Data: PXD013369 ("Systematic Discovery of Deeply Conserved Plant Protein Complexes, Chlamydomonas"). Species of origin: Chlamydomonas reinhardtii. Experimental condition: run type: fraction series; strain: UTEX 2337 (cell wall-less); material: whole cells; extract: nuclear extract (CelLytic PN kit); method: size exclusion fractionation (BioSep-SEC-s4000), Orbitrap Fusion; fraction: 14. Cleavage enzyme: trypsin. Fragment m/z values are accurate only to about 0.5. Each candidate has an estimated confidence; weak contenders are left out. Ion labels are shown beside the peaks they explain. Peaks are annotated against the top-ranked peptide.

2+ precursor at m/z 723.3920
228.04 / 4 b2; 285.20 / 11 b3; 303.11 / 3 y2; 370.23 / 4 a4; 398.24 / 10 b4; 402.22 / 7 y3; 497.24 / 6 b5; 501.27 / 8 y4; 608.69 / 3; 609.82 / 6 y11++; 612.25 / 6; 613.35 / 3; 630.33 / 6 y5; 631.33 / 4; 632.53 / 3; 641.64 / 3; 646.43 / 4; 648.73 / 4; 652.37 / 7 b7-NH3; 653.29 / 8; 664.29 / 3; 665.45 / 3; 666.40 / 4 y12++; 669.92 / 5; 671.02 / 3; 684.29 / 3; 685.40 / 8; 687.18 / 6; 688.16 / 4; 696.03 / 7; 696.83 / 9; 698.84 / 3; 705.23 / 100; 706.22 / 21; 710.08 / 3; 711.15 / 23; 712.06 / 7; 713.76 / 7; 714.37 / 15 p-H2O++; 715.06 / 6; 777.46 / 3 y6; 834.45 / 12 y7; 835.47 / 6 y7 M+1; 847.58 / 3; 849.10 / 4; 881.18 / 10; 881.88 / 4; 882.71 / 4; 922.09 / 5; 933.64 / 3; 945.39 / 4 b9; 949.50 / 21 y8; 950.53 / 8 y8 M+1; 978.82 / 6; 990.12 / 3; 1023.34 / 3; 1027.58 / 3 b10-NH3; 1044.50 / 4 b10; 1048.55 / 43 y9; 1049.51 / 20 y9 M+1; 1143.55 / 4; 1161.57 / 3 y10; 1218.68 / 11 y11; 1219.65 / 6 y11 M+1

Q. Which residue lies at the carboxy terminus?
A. The residue is arginine (R).

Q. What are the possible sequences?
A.
  NLGIVDGFEVVQR - secure